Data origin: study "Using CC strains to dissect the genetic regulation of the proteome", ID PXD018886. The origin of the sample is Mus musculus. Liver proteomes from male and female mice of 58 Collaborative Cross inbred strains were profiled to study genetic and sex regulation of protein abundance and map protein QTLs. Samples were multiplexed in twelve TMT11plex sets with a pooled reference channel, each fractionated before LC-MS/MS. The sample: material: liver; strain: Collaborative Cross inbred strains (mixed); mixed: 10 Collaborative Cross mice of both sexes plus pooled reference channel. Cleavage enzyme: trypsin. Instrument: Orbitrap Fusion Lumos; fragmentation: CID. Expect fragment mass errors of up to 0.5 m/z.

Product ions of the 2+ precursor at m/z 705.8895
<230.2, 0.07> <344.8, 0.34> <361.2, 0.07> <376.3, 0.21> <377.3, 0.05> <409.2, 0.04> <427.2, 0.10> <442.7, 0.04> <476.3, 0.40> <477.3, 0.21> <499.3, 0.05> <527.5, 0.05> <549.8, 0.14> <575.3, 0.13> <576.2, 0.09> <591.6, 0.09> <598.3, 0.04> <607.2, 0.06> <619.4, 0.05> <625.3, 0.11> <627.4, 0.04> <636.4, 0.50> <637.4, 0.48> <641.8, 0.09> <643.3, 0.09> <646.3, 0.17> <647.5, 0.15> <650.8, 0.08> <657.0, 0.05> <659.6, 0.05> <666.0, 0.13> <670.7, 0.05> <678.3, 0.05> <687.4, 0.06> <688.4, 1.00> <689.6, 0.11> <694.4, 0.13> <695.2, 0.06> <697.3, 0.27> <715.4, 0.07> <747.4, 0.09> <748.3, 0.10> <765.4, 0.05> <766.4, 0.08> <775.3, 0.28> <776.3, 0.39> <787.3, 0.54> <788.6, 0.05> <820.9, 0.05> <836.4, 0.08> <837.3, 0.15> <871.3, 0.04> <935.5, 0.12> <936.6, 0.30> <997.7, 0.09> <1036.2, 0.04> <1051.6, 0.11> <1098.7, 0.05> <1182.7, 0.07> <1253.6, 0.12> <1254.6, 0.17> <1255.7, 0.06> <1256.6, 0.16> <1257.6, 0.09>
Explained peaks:
  636.4 y3
  476.3 b2
  775.3 b5
  376.3 y1
  646.3 b4
  575.3 b3
  935.5 y6
  748.3 y4-NH3
  747.4 y4-H2O or a5
  836.4 y5
  361.2 b1
  619.4 y3-NH3
  765.4 y4
  377.3 y1 iso1
Proposed peptides:
1. (+229.16)-MDVAEPYK(+229.16) | 0.99
Theoretical neutral mass: 1409.7630 Da
Bond coverage: 6 of 7
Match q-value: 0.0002
Order taken from the database: P6-Y7